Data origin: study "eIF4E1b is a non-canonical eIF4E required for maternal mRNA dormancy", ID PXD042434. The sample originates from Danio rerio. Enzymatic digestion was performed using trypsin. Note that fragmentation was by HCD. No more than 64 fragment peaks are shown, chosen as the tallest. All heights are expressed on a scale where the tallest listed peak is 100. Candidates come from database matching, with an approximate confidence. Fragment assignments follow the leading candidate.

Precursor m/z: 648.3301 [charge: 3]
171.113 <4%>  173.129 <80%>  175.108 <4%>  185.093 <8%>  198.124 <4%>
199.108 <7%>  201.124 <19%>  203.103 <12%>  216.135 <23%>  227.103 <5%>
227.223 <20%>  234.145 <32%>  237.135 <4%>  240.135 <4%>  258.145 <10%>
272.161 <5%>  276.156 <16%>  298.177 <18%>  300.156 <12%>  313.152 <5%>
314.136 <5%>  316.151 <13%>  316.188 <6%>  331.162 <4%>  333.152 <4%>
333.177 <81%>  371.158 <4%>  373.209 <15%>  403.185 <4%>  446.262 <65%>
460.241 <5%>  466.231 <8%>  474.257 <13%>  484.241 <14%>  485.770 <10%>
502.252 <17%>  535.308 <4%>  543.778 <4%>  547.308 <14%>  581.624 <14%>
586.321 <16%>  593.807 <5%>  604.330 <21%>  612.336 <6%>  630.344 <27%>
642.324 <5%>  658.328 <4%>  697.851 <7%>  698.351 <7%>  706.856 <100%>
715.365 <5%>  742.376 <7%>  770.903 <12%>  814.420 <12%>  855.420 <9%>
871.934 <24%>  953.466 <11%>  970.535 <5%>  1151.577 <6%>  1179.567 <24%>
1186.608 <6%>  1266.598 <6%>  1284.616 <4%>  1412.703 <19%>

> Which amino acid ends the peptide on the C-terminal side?
K = lysine.

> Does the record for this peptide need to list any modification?
None to report.

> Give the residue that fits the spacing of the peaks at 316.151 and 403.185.
It works out to 87.034, which fits serine (S) (residue mass 87.032).

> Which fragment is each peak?
173.13 is a2+, 185.09 is int SP, 199.11 is int PE-CO, 201.12 is b2+, 216.14 is y2-H2O+, 227.10 is int PE, 234.15 is y2+, 313.15 is int DSK-H2O, 314.14 is int PES, 316.15 is b3+, 331.16 is int DSK, 403.19 is b4+, 460.24 is y4+, 485.77 is y9++, 581.62 is y16+++, 593.81 is y11++, 642.32 is p-H2O+++, 658.33 is y12++, 697.85 is y13-H2O++, 698.35 is int PESEVR, 706.86 is y13++, 715.37 is y7+, 742.38 is b14++, 770.90 is y14++, 814.42 is y15++, 855.42 is b16++, 871.93 is y16++, 970.54 is y9+, 1186.61 is y11+, 1412.70 is y13+

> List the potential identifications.
SIDSKPESEVRPASPESK
Est. probability: 99%